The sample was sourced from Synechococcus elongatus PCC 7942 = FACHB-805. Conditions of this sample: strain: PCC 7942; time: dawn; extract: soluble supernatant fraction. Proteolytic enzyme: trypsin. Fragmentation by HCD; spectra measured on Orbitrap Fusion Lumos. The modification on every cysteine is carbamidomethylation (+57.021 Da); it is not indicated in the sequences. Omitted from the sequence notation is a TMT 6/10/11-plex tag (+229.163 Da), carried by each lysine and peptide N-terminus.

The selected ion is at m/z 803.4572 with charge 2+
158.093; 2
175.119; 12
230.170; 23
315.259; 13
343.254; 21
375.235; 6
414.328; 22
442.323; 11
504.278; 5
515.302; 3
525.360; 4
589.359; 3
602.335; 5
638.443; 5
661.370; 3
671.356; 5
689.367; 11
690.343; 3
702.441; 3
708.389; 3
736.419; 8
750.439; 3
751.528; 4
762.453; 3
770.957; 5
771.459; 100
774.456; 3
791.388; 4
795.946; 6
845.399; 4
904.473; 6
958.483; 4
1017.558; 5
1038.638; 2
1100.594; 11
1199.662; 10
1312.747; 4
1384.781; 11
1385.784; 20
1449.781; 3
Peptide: LVM[Oxidation]LLTGEESIR
ID confidence: 99%
Bond coverage: 9 of 11; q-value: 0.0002; Measured neutral mass: 1604.900 Da; Order not shown by the fragments: G7-E8, S10-I11
Peak annotations: 158.093 (y1-NH3), 175.119 (y1), 230.170 (tag ion), 315.259 (a1), 343.254 (b1), 375.235 (y3), 414.328 (a2), 442.323 (b2), 504.278 (y4), 525.360 (b3-CH4SO), 589.359 (b3), 638.443 (b4-CH4SO), 690.343 (y6), 702.441 (b4), 751.528 (b5-CH4SO), 771.459 (p-CH4SO²⁺), 791.388 (y7), 904.473 (y8), 1017.558 (y9), 1038.638 (b8-CH4SO), 1100.594 (y10-CH4SO), 1199.662 (y11-CH4SO)